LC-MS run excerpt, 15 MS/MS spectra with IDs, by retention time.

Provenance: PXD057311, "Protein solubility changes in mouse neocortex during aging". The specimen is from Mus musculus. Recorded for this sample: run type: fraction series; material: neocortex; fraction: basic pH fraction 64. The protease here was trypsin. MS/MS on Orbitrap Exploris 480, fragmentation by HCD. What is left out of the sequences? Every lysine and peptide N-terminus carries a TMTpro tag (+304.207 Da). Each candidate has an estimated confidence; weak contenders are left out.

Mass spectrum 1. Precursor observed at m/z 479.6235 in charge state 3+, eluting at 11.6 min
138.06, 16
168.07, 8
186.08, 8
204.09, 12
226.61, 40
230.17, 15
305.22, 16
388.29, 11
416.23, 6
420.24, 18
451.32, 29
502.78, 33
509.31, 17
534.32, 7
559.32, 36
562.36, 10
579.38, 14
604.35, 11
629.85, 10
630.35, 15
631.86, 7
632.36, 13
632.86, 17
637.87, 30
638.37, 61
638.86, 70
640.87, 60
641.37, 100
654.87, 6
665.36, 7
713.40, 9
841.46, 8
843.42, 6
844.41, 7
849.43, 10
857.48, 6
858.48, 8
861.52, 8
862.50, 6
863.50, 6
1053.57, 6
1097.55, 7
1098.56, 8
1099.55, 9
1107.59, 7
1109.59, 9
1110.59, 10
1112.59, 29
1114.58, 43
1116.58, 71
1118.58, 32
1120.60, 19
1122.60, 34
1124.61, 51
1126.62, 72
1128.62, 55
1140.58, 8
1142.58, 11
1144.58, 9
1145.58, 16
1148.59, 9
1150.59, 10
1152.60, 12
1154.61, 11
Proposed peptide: DRPGQQK [good, 90%]
Share of listed intensity explained: 13%
Assignments: 451.32 = y1+, 579.38 = y2+, 861.52 = y5+, 509.31 = y6++, 420.24 = b1+, 858.48 = b5+, 562.36 = y2-NH3+, 559.32 = b2-NH3+, 713.40 = b4-NH3+, 841.46 = b5-NH3+, 305.22 = cleaved tag

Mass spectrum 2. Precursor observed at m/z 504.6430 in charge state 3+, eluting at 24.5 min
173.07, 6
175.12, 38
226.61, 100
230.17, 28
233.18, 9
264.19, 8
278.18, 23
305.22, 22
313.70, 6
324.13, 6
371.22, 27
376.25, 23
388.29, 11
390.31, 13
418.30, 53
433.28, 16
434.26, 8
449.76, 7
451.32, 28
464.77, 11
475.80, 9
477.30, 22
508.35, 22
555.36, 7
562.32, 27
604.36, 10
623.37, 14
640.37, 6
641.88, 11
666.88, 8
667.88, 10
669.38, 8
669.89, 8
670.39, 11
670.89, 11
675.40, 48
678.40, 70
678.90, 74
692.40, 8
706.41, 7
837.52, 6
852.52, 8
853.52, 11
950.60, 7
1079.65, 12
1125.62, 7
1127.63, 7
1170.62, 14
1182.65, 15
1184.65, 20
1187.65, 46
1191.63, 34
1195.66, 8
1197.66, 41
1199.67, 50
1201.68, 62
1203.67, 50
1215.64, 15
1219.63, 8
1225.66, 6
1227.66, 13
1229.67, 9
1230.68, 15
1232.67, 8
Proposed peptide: QELEKTR [good, 90%]
Share of listed intensity explained: 11%
Assignments: 175.12 = y1+, 837.52 = y4+, 950.60 = y5+, 475.80 = y5++, 1079.65 = y6+, 433.28 = b1+, 562.32 = b2+, 305.22 = cleaved tag

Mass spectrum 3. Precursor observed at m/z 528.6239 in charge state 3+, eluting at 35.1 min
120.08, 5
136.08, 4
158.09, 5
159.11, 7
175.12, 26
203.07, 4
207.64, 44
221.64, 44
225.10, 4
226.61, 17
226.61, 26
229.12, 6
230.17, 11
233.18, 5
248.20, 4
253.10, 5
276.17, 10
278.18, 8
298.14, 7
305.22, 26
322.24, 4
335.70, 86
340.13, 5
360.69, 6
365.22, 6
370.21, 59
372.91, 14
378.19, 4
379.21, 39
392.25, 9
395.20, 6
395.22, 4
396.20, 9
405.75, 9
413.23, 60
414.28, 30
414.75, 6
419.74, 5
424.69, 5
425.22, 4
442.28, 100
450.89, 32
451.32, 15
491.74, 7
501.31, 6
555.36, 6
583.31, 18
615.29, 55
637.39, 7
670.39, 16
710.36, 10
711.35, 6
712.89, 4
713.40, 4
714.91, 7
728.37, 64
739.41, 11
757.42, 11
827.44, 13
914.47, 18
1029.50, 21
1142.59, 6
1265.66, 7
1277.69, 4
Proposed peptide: HLDSVLSDHTR [firm, 99%]
Share of listed intensity explained: 71%
Assignments: 175.12 = y1+, 276.17 = y2+, 413.23 = y3+, 615.29 = y5+, 728.37 = y6+, 827.44 = y7+, 914.47 = y8+, 1029.50 = y9+, 1142.59 = y10+, 442.28 = b1+, 221.64 = b1++, 555.36 = b2+, 278.18 = b2++, 670.39 = b3+, 335.70 = b3++, 757.42 = b4+, 379.21 = b4++, 158.09 = y1-NH3+, 395.22 = y3-H2O+, 396.20 = y3-NH3+, 710.36 = y6-H2O+, 711.35 = y6-NH3+, 739.41 = b4-H2O+, 370.21 = b4-H2O++, 419.74 = b5-H2O++, 414.28 = a1+, 203.07 = internal-DS, 225.10 = internal-DH-CO, 229.12 = internal-LD, 253.10 = internal-DH, 340.13 = internal-SDH, 305.22 = cleaved tag

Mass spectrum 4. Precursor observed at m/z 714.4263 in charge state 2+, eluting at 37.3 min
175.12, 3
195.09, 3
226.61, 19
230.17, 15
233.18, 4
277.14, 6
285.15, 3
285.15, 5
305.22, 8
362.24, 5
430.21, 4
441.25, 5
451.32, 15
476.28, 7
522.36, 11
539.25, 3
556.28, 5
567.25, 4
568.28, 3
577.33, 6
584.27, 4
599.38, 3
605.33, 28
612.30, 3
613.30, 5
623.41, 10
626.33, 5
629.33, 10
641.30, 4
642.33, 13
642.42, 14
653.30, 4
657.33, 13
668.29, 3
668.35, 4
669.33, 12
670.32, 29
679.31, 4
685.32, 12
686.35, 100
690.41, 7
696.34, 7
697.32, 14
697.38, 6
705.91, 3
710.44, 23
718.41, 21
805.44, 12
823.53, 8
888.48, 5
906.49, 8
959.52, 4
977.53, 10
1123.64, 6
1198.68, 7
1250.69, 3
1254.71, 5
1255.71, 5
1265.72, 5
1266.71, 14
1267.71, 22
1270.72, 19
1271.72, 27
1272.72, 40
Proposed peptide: GNEISTAK [firm, 99%]
Share of listed intensity explained: 27%
Assignments: 451.32 = y1+, 522.36 = y2+, 623.41 = y3+, 710.44 = y4+, 823.53 = y5+, 362.24 = b1+, 476.28 = b2+, 605.33 = b3+, 718.41 = b4+, 805.44 = b5+, 906.49 = b6+, 977.53 = b7+, 888.48 = b6-H2O+, 959.52 = b7-H2O+, 577.33 = a3+, 690.41 = a4+, 705.91 = precursor-NH3++, 305.22 = cleaved tag

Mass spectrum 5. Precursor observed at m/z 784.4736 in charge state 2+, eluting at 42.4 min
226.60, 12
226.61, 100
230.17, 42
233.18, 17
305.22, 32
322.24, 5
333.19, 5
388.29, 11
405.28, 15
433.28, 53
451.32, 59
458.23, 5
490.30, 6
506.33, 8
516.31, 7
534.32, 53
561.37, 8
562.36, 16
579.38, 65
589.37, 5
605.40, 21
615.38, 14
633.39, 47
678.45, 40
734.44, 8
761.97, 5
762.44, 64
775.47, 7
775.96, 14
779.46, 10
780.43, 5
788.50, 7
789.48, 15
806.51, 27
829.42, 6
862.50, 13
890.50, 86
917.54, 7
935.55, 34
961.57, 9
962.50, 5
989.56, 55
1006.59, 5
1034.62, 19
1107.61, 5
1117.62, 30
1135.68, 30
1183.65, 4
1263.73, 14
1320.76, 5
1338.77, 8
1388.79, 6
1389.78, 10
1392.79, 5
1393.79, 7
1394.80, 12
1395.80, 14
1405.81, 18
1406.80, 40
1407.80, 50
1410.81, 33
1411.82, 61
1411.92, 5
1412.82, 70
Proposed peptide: QTVEQVQK [firm, 99%]
Share of listed intensity explained: 59%
Assignments: 451.32 = y1+, 579.38 = y2+, 678.45 = y3+, 806.51 = y4+, 935.55 = y5+, 1034.62 = y6+, 1135.68 = y7+, 433.28 = b1+, 534.32 = b2+, 633.39 = b3+, 762.44 = b4+, 890.50 = b5+, 989.56 = b6+, 1117.62 = b7+, 561.37 = y2-H2O+, 562.36 = y2-NH3+, 788.50 = y4-H2O+, 789.48 = y4-NH3+, 917.54 = y5-H2O+, 516.31 = b2-H2O+, 615.38 = b3-H2O+, 405.28 = a1+, 506.33 = a2+, 605.40 = a3+, 734.44 = a4+, 862.50 = a5+, 961.57 = a6+, 775.47 = precursor-H2O++, 775.96 = precursor-NH3++, 458.23 = internal-TVEQ, 305.22 = cleaved tag

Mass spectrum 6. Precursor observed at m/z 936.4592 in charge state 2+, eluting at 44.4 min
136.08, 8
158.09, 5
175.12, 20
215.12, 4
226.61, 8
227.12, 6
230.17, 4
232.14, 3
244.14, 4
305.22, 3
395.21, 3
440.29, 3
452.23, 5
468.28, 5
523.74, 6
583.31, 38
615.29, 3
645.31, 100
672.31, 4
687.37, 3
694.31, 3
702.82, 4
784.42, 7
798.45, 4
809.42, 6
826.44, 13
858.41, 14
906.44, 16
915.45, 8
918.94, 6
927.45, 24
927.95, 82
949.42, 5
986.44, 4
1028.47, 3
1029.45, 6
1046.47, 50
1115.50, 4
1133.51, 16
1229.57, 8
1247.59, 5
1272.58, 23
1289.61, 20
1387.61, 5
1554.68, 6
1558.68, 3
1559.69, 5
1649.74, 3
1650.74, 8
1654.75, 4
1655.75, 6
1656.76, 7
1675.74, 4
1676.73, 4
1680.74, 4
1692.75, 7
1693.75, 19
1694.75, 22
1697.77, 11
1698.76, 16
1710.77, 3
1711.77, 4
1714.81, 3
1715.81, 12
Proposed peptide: YDSRPGGYGYGYGR [firm, 99%]
Share of listed intensity explained: 63%
Assignments: 175.12 = y1+, 232.14 = y2+, 395.21 = y3+, 452.23 = y4+, 615.29 = y5+, 672.31 = y6+, 949.42 = y9+, 1046.47 = y10+, 523.74 = y10++, 1289.61 = y12+, 645.31 = y12++, 702.82 = y13++, 468.28 = b1+, 583.31 = b2+, 826.44 = b4+, 158.09 = y1-NH3+, 215.12 = y2-NH3+, 1029.45 = y10-NH3+, 1272.58 = y12-NH3+, 1387.61 = y13-NH3+, 694.31 = y13-NH3++, 809.42 = b4-NH3+, 440.29 = a1+, 798.45 = a4+, 927.45 = precursor-H2O++, 927.95 = precursor-NH3++, 244.14 = internal-SR, 136.08 = Y immonium, 305.22 = cleaved tag

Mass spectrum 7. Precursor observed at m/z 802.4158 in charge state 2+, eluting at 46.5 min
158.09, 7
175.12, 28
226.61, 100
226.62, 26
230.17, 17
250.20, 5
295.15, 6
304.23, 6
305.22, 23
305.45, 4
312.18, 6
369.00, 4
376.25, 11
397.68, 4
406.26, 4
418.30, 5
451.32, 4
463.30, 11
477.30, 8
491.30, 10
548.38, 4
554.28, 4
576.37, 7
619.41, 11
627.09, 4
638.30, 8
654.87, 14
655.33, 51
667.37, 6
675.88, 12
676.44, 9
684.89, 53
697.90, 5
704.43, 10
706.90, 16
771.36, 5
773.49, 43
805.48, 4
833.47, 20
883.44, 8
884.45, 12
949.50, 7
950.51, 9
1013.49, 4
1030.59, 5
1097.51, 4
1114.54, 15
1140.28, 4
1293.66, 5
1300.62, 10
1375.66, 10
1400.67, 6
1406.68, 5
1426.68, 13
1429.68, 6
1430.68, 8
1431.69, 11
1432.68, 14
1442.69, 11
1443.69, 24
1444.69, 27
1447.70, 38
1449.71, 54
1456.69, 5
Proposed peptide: WTELDTNQHR [firm, 99%]
Share of listed intensity explained: 19%
Assignments: 175.12 = y1+, 312.18 = y2+, 554.28 = y4+, 655.33 = y5+, 883.44 = y7+, 491.30 = b1+, 949.50 = b5+, 158.09 = y1-NH3+, 295.15 = y2-NH3+, 638.30 = y5-NH3+, 463.30 = a1+, 305.22 = cleaved tag

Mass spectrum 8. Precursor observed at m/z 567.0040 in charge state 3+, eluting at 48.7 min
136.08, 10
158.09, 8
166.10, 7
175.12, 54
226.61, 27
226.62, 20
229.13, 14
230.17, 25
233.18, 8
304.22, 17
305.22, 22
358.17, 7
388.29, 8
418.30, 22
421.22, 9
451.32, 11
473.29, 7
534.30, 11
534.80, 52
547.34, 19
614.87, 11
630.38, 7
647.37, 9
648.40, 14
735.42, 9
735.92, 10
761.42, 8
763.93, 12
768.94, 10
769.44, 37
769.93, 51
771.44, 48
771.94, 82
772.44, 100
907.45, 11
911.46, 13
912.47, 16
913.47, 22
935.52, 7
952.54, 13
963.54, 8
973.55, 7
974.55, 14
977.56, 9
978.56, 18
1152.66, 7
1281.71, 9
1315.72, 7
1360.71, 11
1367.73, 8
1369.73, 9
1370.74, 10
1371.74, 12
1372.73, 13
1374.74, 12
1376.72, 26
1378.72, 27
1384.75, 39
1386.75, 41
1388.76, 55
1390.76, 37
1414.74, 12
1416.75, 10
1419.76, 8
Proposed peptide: LETVSEEKR [good, 90%]
Share of listed intensity explained: 16%
Assignments: 175.12 = y1+, 304.22 = y2++, 952.54 = y5+, 1152.66 = y7+, 1281.71 = y8+, 418.30 = b1+, 547.34 = b2+, 648.40 = b3+, 963.54 = b6+, 158.09 = y1-NH3+, 935.52 = y5-NH3+, 630.38 = b3-H2O+, 305.22 = cleaved tag

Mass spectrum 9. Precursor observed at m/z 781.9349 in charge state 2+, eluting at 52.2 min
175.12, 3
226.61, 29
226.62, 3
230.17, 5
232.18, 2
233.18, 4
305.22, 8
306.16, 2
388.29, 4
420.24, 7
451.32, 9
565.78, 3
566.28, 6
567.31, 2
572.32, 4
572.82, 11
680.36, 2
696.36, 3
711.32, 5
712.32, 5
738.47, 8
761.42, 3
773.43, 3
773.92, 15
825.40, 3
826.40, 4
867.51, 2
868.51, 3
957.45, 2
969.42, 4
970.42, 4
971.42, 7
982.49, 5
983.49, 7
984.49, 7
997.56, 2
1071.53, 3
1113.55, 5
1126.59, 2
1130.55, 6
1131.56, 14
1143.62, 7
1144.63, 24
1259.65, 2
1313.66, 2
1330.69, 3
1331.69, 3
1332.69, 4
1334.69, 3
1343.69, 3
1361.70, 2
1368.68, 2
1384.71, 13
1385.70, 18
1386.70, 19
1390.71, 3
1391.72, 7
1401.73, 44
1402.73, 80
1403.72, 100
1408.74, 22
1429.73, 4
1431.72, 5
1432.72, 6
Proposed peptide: DFEEMRK [good, 90%]
Share of listed intensity explained: 9%
Assignments: 451.32 = y1+, 738.47 = y3+, 867.51 = y4+, 1143.62 = y6+, 572.32 = y6++, 420.24 = b1+, 567.31 = b2+, 696.36 = b3+, 825.40 = b4+, 1126.59 = y6-NH3+, 305.22 = cleaved tag

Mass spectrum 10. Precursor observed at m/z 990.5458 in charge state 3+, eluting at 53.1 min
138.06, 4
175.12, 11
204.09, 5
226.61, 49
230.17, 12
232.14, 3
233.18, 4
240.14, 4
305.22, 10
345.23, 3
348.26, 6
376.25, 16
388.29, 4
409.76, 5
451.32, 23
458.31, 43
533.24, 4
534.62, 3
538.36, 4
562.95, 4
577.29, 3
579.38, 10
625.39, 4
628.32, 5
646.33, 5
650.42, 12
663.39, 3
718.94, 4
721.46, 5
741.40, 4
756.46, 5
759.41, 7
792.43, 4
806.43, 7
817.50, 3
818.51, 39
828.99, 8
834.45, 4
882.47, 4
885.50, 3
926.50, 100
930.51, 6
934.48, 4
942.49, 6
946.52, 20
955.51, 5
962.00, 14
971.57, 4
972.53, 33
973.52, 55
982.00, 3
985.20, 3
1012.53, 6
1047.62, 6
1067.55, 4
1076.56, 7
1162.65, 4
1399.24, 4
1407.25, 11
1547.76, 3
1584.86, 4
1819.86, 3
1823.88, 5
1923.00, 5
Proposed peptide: APSRTPGPPSSQGSPVDTQPAAQK [firm, 99%]
Share of listed intensity explained: 28%
Assignments: 451.32 = y1+, 579.38 = y2+, 650.42 = y3+, 721.46 = y4+, 818.51 = y5+, 409.76 = y5++, 1047.62 = y7+, 1162.65 = y8+, 376.25 = b1+, 817.50 = b5+, 971.57 = b7+, 806.43 = b14++, 1923.00 = b17+, 962.00 = b17++, 1012.53 = b18++, 1076.56 = b19++, 1067.55 = b19-H2O++, 348.26 = a1+, 240.14 = internal-PAA, 305.22 = cleaved tag

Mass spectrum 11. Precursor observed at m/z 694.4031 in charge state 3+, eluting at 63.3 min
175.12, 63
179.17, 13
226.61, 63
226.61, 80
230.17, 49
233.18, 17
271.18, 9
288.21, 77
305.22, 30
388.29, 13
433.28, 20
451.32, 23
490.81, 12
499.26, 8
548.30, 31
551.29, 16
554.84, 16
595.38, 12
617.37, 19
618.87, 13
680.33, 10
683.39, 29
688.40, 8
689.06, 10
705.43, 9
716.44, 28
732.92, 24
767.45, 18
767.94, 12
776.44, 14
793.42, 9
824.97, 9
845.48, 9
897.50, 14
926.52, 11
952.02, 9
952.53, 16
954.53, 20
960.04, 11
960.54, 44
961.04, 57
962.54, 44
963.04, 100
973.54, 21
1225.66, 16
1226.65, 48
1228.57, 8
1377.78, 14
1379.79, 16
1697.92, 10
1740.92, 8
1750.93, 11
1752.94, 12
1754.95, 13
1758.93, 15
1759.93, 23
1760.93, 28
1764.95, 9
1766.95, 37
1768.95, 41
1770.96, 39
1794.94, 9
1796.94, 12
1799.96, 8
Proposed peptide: QDKQQEVSLELR [firm, 99%]
Share of listed intensity explained: 31%
Assignments: 175.12 = y1+, 288.21 = y2+, 617.37 = y5+, 716.44 = y6+, 845.48 = y7+, 973.54 = y8+, 767.45 = y10++, 824.97 = y11++, 433.28 = b1+, 548.30 = b2+, 490.81 = b3++, 554.84 = b4++, 618.87 = b5++, 683.39 = b6++, 732.92 = b7++, 776.44 = b8++, 897.50 = b10++, 271.18 = y2-NH3+, 688.40 = precursor-H2O+++, 305.22 = cleaved tag

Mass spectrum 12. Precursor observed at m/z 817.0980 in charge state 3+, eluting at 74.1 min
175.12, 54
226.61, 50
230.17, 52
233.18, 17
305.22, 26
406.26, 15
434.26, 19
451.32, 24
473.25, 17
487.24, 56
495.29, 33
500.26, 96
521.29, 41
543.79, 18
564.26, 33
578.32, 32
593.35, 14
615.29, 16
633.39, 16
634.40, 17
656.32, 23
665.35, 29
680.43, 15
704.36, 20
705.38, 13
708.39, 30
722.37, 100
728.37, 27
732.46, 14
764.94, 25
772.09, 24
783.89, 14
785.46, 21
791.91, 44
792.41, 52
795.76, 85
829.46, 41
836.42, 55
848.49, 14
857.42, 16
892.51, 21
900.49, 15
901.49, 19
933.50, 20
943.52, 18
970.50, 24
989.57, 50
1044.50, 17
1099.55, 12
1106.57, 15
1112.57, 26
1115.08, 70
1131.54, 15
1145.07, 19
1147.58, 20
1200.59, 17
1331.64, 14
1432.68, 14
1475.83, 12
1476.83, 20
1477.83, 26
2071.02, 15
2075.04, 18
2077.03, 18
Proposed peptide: TDKTMTELEIDM[Oxidation]NQR [good, 90%]
Share of listed intensity explained: 34%
Assignments: 175.12 = y1+, 564.26 = y4+, 406.26 = b1+, 521.29 = b2+, 593.35 = b5++, 708.39 = b7++, 764.94 = b8++, 829.46 = b9++, 943.52 = b11++, 500.26 = y4-CH4SO+, 615.29 = y5-CH4SO+, 728.37 = y6-CH4SO+, 857.42 = y7-CH4SO+, 970.50 = y8-CH4SO+, 1099.55 = y9-CH4SO+, 1200.59 = y10-CH4SO+, 1331.64 = y11-CH4SO+, 1432.68 = y12-CH4SO+, 795.76 = precursor-CH4SO+++, 305.22 = cleaved tag

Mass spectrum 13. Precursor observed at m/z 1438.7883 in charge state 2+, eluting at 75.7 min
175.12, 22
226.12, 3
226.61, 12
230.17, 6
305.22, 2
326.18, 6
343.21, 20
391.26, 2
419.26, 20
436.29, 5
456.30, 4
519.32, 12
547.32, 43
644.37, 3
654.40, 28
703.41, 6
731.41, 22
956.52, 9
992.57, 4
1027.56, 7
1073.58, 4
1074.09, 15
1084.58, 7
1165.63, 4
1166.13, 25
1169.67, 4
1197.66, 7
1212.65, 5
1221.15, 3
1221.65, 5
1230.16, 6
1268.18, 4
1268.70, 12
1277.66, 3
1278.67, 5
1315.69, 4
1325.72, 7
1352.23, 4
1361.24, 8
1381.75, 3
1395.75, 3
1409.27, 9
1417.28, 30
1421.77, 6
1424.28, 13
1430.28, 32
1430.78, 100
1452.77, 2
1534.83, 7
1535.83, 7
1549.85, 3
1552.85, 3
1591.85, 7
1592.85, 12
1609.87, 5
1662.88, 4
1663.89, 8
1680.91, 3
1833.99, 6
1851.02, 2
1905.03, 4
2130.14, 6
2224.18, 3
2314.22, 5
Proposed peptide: NQPSPQAGLAGPGPAGYGAARPTIPAR [firm, 99%]
Share of listed intensity explained: 69%
Assignments: 175.12 = y1+, 343.21 = y3+, 456.30 = y4+, 654.40 = y6+, 1073.58 = y23++, 1165.63 = y25++, 419.26 = b1+, 547.32 = b2+, 644.37 = b3+, 731.41 = b4+, 956.52 = b6+, 1027.56 = b7+, 1084.58 = b8+, 1197.66 = b9+, 1268.70 = b10+, 1325.72 = b11+, 326.18 = y3-NH3+, 992.57 = y10-NH3+, 1212.65 = y12-NH3+, 1534.83 = y16-NH3+, 1591.85 = y17-NH3+, 1662.88 = y18-NH3+, 1221.15 = y26-NH3++, 391.26 = a1+, 519.32 = a2+, 703.41 = a4+, 1169.67 = a9+, 1430.28 = precursor-NH3++, 226.12 = internal-QP, 305.22 = cleaved tag, 1221.65 = y26-NH3++ iso1, 1430.78 = precursor-NH3++ iso1, 1535.83 = y16-NH3+ iso1, 1592.85 = y17-NH3+ iso1, 1663.89 = y18-NH3+ iso1

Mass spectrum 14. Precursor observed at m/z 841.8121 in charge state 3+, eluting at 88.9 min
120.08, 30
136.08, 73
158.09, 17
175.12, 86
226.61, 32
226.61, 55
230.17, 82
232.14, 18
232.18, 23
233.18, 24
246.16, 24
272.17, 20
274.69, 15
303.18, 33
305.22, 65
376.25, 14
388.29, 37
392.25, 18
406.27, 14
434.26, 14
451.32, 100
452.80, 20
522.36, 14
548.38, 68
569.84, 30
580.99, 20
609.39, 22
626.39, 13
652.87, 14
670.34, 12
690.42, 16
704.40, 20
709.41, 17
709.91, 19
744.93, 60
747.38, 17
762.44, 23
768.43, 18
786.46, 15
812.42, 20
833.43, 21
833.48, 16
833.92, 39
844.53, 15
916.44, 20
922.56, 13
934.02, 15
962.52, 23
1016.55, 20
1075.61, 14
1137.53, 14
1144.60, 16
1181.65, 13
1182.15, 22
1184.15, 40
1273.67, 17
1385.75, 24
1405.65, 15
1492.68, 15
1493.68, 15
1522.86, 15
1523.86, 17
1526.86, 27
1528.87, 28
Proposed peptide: NTAKDIQQTEQLIEQR [good, 90%]
Share of listed intensity explained: 20%
Assignments: 175.12 = y1+, 303.18 = y2+, 786.46 = y6+, 1016.55 = y8+, 1144.60 = y9+, 1385.75 = y11+, 569.84 = b5++, 626.39 = b6++, 690.42 = b7++, 158.09 = y1-NH3+, 305.22 = cleaved tag

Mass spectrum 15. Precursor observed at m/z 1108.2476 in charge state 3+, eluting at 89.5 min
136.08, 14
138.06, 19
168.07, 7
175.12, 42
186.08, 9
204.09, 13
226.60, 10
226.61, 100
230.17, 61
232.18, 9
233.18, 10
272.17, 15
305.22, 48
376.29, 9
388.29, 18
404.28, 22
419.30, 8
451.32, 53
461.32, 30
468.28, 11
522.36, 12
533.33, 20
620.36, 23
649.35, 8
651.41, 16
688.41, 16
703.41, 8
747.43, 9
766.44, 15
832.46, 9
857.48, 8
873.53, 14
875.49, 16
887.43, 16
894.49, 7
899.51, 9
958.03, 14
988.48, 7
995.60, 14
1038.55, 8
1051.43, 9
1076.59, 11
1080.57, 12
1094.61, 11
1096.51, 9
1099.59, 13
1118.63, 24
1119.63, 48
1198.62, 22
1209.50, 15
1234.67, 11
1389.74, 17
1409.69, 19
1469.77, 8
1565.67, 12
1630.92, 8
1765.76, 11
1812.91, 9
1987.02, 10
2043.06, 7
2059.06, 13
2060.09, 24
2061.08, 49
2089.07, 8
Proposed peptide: VESPGTYQQDPWAMTDEEKAK [good, 90%]
Share of listed intensity explained: 23%
Assignments: 451.32 = y1+, 522.36 = y2+, 1630.92 = y9+, 404.28 = b1+, 533.33 = b2+, 620.36 = b3+, 875.49 = b6+, 1038.55 = b7+, 1409.69 = b10+, 857.48 = b6-H2O+, 376.29 = a1+, 136.08 = Y immonium, 305.22 = cleaved tag